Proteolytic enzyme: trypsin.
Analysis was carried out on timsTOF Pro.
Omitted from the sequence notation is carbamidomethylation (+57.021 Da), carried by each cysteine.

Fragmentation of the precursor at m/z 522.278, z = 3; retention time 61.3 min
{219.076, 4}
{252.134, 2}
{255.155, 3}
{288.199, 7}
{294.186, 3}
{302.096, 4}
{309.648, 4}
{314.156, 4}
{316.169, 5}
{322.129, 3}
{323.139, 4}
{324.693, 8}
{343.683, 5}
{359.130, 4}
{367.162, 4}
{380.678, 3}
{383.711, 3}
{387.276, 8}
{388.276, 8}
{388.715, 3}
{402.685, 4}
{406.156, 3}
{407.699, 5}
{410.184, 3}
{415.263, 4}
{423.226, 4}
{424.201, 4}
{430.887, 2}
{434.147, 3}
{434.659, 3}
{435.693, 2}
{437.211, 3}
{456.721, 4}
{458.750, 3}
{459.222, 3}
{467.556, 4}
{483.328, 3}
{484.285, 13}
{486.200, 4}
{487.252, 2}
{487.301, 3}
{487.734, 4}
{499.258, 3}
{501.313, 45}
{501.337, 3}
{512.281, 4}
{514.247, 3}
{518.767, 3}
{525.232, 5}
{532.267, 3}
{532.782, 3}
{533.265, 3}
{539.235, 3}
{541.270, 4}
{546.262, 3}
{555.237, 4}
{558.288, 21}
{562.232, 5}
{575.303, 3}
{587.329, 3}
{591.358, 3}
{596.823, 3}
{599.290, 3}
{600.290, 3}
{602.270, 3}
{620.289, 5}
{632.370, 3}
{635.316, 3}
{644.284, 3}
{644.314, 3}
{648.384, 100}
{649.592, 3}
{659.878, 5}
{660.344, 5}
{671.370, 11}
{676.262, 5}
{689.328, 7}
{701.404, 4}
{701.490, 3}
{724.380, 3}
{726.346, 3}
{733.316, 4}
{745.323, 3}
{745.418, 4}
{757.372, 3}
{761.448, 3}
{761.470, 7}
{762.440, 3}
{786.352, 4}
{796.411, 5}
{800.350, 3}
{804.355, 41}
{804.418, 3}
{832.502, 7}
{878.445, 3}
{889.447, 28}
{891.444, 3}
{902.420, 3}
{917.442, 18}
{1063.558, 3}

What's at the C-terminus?
It is arginine (R).

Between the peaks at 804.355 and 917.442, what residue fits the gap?
Difference 113.087, in line with leucine or isoleucine (L/I) (residue mass 113.084).

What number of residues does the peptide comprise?
The peptide has 13 residues.

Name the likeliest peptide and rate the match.
#1 DMKKDDAIFNVLR	99%

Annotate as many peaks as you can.
288.199	y2
387.276	y3
501.313	y4
648.384	y5
324.693	y5++
761.470	y6
832.502	y7
659.878	y11++
252.134	b4++
309.648	b5++
733.316	b6
367.162	b6++
804.355	b7
402.685	b7++
917.442	b8
459.222	b8++
484.285	y4-NH3
600.290	b5-H2O
786.352	b7-H2O
219.076	a2
889.447	a8
302.096	int. DDA
487.252	int. KKDD